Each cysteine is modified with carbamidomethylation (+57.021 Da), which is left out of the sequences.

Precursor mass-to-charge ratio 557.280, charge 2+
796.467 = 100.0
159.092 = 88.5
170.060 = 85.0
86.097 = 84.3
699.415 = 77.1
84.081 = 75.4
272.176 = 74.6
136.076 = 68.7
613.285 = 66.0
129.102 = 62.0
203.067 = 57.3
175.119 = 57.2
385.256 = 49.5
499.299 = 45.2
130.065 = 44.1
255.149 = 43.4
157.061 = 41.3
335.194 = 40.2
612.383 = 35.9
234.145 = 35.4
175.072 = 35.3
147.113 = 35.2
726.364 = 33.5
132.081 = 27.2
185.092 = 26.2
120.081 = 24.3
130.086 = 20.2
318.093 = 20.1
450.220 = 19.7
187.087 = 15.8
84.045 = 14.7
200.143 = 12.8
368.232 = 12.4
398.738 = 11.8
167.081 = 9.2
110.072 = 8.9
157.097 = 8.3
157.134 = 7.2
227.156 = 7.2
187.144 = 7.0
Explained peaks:
- 86.097: imm L/I
- 175.072: a2
- 175.119: y1
- 203.067: b2
- 318.093: b3
- 368.232: y3-NH3
- 385.256: y3
- 398.738: y7 2+
- 499.299: y4
- 612.383: y5
- 699.415: y6
- 796.467: y7
Candidate peptides:
1) SDDPSLNPIR (firm)
Calculated mass: 1112.5462 Da
Intensity explained: 37%
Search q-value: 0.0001
Order not fixed by the main ion series: S1-D2, P8-I9

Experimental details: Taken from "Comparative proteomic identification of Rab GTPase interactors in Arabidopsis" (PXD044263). Organism(s): Arabidopsis thaliana. Experimental condition: strain: Col-0; material: roots; treatment: naphthyl acetic acid; dose: 5 µM; time: 3 days after treatment (17 days growth); medium: 0.3x Murashige and Skoog, 1% sucrose, liquid; extract: anti-GFP co-immunoprecipitation of crosslinked microsomes. Digestion was done with trypsin. Recorded on Q Exactive.